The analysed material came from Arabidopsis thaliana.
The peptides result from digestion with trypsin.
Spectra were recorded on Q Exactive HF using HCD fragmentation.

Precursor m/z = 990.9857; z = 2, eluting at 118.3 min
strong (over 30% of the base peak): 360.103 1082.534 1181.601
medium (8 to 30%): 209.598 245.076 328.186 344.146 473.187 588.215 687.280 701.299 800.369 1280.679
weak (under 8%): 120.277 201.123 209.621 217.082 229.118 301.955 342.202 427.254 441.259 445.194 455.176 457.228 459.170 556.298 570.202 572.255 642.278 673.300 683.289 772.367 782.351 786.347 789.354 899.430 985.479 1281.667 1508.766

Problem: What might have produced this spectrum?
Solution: DEDIDLVVPPVFSFC(cam)TK 0.99

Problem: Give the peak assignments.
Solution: 201.123: int(DI-CO); 217.082: a2; 229.118: int(DI); 245.076: b2; 328.186: int(DLV); 342.202: int(IDL); 344.146: int(DID); 360.103: b3; 427.254: int(DLVV); 445.194: a4; 455.176: b4-H2O; 457.228: int(DIDL); 473.187: b4; 570.202: b5-H2O; 588.215: b5; 673.300: a6; 683.289: b6-H2O; 701.299: b6; 772.367: a7; 782.351: b7-H2O; 789.354: y6; 800.369: b7; 899.430: b8; 985.479: y8; 1082.534: y9; 1181.601: y10; 1280.679: y11

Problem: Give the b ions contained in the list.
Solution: b2, b3, b4, b5, b6, b7 and b8.

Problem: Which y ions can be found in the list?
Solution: y6, y8, y9, y10 and y11.

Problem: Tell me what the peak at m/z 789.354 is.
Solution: m/z 789.354: y6, the last 6 residues (FSFCTK), charge 1+.